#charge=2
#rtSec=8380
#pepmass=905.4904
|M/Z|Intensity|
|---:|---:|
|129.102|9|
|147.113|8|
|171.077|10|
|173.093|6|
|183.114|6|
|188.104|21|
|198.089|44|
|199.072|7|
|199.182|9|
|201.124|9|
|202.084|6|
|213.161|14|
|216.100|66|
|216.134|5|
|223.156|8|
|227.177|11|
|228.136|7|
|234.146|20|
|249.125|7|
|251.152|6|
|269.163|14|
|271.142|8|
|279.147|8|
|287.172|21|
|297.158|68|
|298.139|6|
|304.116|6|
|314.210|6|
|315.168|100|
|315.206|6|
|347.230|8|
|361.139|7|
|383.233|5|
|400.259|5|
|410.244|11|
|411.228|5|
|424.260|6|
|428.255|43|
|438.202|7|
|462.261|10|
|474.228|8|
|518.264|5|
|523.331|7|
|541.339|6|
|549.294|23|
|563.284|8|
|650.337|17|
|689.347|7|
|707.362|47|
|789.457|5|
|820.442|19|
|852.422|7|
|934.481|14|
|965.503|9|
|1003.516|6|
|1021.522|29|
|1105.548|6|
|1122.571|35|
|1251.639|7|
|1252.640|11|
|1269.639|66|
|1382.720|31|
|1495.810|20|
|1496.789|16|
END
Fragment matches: 129.10 y1-H2O | 147.11 y1 | 183.11 int. TV-H2O | 188.10 a2 | 198.09 b2-H2O | 199.07 b2-NH3 | 199.18 int. LI-CO | 201.12 int. TV | 202.08 int. SN | 213.16 int. VL | 216.10 b2 | 216.13 y2-H2O | 227.18 int. LI | 228.14 int. NL | 234.15 y2 | 249.13 int. FT | 287.17 a3 | 297.16 b3-H2O | 298.14 b3-NH3 | 304.12 int. TSD | 314.21 int. TVL | 315.17 b3 | 347.23 y3 | 361.14 int. GTSD | 400.26 a4 | 410.24 b4-H2O | 411.23 b4-NH3 | 428.26 b4 | 462.26 y4 | 523.33 b5-H2O | 541.34 b5 | 549.29 y5 | 650.34 y6 | 689.35 y7-H2O | 707.36 y7 | 789.46 b7 | 820.44 y8 | 934.48 y9 | 1003.52 y10-H2O | 1021.52 y10 | 1105.55 y11-NH3 | 1122.57 y11 | 1251.64 y12-H2O | 1269.64 y12 | 1382.72 y13 | 1495.81 y14
Suggested sequence: NTVLIFTSNLGTSDISK (0.99)
Molecular formula: C79H132N20O28 | Mass error: +7.9 ppm | Share of listed intensity explained: 86% | Cleavages seen: 15 of 16 | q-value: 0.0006 | From protein: ATP-dependent Clp protease ATP-binding subunit ClpC1 (clpC1, A0R574) | Residues: 659-675 | Taxon: Mycolicibacterium smegmatis | Stretches of unproven order: N1-T2

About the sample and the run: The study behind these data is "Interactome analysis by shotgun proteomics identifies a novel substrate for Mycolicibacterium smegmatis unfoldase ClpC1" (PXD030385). The specimen is from Mycolicibacterium smegmatis MC2 155. Anti-FLAG co-IP, SDS-PAGE, in-gel DTT/iodoacetamide and trypsin digestion, C18 desalting; Ultimate 3000 nano-LC, 150-min gradient, Q Exactive Orbitrap, data-dependent top10 HCD. Conditions of this sample: strain: MC2155; treatment: anti-FLAG co-immunoprecipitation. The peptides come from proteins digested with trypsin. For these measurements the instrument was Q Exactive.